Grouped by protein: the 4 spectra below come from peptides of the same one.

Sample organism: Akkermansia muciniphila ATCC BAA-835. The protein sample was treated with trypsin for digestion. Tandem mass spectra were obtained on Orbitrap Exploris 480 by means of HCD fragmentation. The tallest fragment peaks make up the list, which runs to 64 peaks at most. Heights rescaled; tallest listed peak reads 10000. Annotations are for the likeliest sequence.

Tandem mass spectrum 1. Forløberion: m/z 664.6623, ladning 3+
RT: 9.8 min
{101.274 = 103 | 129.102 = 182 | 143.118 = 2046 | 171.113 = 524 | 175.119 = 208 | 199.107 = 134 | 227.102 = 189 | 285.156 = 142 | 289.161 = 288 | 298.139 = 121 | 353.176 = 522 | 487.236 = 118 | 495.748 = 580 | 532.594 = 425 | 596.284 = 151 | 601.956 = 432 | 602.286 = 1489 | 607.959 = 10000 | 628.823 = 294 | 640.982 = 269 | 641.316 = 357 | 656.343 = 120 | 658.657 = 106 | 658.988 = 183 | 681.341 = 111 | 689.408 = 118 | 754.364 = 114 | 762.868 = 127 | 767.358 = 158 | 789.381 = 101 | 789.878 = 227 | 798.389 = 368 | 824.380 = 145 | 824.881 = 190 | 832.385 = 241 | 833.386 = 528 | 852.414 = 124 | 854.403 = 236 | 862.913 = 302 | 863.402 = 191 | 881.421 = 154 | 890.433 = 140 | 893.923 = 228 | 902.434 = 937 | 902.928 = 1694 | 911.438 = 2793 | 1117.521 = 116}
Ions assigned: 175.119 (y1+) | 289.161 (y2+) | 353.176 (y5++) | 495.748 (y7++) | 681.341 (y10++) | 762.868 (y11++) | 798.389 (y12++) | 862.913 (y13++) | 911.438 (y14++) | 607.959 (y14+++) | 640.982 (y15+++) | 171.113 (b2+) | 852.414 (b14++) | 487.236 (y7-NH3++) | 754.364 (y11-NH3++) | 789.381 (y12-H2O++) | 789.878 (y12-NH3++) | 854.403 (y13-NH3++) | 902.434 (y14-H2O++) | 902.928 (y14-NH3++) | 143.118 (a2+) | 658.657 (precursor-H2O+++) | 658.988 (precursor-NH3+++) | 199.107 (int(PE-CO)) | 227.102 (int(PE)) | 298.139 (int(PEA)) | 641.316 (y15+++ isotope)
Sequence: AVPEAYKQDREMRENR
Confidence in the match: confident
Next best: nothing close

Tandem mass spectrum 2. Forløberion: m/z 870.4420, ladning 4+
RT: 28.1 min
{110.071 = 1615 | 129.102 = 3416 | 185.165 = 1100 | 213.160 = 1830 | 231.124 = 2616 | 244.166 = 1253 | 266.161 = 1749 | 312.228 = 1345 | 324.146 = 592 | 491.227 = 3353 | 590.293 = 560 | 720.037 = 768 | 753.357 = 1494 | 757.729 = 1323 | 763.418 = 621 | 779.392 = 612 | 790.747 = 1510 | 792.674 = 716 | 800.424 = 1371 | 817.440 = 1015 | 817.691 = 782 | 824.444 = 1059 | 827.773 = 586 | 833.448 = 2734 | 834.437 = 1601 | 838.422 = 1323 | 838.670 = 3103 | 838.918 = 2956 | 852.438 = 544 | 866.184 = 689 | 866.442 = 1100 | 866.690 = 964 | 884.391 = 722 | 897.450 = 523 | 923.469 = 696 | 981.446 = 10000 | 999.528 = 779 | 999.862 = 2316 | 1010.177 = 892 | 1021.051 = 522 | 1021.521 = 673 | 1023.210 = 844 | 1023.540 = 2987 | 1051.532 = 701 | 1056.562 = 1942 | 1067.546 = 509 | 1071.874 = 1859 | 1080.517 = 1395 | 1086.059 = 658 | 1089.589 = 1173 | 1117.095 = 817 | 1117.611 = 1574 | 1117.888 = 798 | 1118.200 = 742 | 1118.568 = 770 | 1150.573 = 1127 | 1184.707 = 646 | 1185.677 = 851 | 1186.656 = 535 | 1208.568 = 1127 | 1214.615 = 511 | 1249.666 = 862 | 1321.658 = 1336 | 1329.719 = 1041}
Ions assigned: 231.124 (y4++) | 590.293 (y5+) | 884.391 (y7+) | 981.446 (y8+) | 491.227 (y8++) | 1080.517 (y9+) | 1208.568 (y10+) | 1321.658 (y11+) | 779.392 (y13++) | 1021.521 (y17++) | 1086.059 (y18++) | 1150.573 (y19++) | 1214.615 (y20++) | 1071.874 (y27+++) | 838.422 (y28++++) | 266.161 (b2+) | 753.357 (b6+) | 852.438 (b7+) | 923.469 (b8+) | 1051.532 (b9+) | 897.450 (b15++) | 720.037 (b18+++) | 757.729 (b19+++) | 800.424 (b20+++) | 1249.666 (b21++) | 833.448 (b21+++) | 834.437 (b7-H2O+) | 824.444 (a7+) | 1023.540 (a9+) | 866.184 (precursor-NH3++++) | 185.165 (int(VL-CO)) | 213.160 (int(VL)) | 324.146 (int(HW)) | 110.071 (imm. H) | 838.670 (y28++++ isotope) | 838.918 (y28++++ 2nd isotope) | 866.442 (precursor-NH3++++ isotope) | 866.690 (precursor-NH3++++ 2nd isotope)
Sequence: KHWEATVAQKEEDLQKHVLQVPMYEQASR
Confidence in the match: confident
Next best: nothing close

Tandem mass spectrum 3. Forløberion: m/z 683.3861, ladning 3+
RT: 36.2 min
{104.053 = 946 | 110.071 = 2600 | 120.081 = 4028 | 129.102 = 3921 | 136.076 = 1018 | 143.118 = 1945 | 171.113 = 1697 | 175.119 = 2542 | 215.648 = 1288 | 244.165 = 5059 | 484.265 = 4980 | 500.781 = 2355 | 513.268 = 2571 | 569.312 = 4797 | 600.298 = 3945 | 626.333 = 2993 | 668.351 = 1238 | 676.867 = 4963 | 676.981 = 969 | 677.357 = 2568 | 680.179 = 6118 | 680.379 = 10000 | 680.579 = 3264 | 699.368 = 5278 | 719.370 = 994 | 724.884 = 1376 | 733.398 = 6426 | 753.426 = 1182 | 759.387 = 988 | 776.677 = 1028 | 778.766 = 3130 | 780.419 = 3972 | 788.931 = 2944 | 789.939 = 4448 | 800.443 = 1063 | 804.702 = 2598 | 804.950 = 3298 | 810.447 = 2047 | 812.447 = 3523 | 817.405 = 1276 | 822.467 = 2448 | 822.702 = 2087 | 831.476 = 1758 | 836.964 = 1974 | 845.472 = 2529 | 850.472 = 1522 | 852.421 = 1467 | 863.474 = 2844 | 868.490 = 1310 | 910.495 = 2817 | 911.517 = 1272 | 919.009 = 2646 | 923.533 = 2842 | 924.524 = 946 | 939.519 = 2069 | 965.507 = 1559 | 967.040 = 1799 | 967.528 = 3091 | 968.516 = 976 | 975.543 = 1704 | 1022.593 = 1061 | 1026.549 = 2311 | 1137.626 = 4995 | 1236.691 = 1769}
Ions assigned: 244.165 (y2+) | 513.268 (y5+) | 600.298 (y6+) | 699.368 (y7+) | 812.447 (y8+) | 911.517 (y9+) | 1026.549 (y10+) | 677.357 (y13++) | 939.519 (y18++) | 171.113 (b2+) | 810.447 (b8+) | 923.533 (b9+) | 1022.593 (b10+) | 1137.626 (b11+) | 569.312 (b11++) | 1236.691 (b12+) | 845.472 (b17++) | 129.102 (y1-H2O+) | 668.351 (y13-H2O++) | 719.370 (y14-NH3++) | 836.964 (b17-NH3++) | 143.118 (a2+)
Sequence: VAPVRATDLVDVIVSGPDPK
Confidence in the match: confident
Next best: nothing close

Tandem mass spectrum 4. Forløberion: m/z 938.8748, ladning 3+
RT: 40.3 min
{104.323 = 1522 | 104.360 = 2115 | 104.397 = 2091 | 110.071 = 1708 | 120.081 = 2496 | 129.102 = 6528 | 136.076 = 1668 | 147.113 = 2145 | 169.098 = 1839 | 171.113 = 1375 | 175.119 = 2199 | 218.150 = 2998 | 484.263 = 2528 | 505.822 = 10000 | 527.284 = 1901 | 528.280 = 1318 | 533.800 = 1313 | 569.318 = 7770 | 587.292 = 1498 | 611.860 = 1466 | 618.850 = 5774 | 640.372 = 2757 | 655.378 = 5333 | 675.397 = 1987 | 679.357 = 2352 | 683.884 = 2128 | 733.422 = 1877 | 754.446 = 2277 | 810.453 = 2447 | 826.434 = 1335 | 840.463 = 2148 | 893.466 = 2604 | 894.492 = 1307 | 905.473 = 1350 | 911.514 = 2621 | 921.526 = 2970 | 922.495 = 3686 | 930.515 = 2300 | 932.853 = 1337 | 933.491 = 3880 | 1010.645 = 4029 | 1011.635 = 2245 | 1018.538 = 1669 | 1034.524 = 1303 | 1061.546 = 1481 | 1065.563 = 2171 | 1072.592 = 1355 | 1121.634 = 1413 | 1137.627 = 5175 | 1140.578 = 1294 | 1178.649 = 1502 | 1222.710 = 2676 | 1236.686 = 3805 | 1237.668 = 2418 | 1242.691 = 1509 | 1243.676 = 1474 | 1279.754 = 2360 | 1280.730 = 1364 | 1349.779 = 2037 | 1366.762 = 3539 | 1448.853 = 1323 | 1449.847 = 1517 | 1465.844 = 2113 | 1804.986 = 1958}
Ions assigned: 147.113 (y1+) | 218.150 (y2+) | 1010.645 (y9+) | 505.822 (y9++) | 1222.710 (y11+) | 611.860 (y11++) | 1279.754 (y12+) | 640.372 (y12++) | 1366.762 (y13+) | 683.884 (y13++) | 1465.844 (y14+) | 733.422 (y14++) | 171.113 (b2+) | 810.453 (b8+) | 1137.627 (b11+) | 569.318 (b11++) | 1236.686 (b12+) | 618.850 (b12++) | 1349.779 (b13+) | 675.397 (b13++) | 1448.853 (b14+) | 1804.986 (b18+) | 1121.634 (b22++) | 1242.691 (b24++) | 129.102 (y1-H2O+) | 655.378 (y6-NH3+) | 894.492 (b18-NH3++) | 932.853 (precursor-H2O+++) | 169.098 (int(AP)) | 1449.847 (b14+ isotope)
Sequence: VAPVRATDLVDVIVSGPDPKLVQNIAK
Confidence in the match: confident
Next best: nothing close

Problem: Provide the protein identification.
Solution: Capsular exopolysaccharide family (Amuc_1413, B2UKW3).

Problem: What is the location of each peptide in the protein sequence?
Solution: VAPVRATDLVDVIVSGPDPK (128-147), VAPVRATDLVDVIVSGPDPKLVQNIAK (128-154), AVPEAYKQDREMRENR (155-170), KHWEATVAQKEEDLQKHVLQVPMYEQASR (347-375).

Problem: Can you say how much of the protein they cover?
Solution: Coverage = 72/735 residues = 10%.